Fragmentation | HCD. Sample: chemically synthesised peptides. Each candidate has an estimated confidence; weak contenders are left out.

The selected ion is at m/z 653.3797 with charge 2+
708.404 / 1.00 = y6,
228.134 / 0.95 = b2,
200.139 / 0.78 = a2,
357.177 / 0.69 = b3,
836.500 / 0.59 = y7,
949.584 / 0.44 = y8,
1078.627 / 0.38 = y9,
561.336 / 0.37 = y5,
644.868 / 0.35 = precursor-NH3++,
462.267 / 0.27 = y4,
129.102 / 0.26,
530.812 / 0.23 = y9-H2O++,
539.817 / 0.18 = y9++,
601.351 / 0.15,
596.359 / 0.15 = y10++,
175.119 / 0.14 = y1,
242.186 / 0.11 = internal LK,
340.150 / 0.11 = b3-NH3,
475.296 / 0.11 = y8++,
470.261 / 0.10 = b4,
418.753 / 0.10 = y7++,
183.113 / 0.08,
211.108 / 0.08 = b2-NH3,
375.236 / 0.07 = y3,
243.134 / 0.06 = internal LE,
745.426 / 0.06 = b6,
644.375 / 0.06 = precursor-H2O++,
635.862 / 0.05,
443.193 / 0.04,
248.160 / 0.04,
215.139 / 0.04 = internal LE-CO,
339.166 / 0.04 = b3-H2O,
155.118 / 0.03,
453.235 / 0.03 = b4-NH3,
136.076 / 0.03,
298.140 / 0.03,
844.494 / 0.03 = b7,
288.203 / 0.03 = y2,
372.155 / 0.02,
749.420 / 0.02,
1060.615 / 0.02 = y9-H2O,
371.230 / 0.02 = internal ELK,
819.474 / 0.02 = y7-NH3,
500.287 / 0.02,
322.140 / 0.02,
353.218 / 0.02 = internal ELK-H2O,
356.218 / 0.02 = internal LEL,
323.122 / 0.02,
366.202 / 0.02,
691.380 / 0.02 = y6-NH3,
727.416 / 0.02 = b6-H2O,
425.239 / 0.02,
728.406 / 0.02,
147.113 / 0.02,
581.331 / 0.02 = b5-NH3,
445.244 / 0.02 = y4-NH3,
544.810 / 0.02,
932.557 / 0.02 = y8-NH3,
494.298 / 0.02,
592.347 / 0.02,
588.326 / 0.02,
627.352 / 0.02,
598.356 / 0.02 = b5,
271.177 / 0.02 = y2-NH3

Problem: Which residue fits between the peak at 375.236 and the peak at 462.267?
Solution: gap=87.031; residue=serine (S); residue mass=87.032

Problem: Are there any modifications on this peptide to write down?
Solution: Nope.

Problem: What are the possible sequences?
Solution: NLELKFVSSLR, probability 99%

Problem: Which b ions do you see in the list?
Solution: b2, b3, b4, b5, b6 and b7.

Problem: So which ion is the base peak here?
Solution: Peak at m/z 708.404, assigned y6: the last 6 residues (FVSSLR), charge 1+.

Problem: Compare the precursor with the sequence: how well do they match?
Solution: The deviation from the calculated m/z of 653.3799 is -0.3 ppm.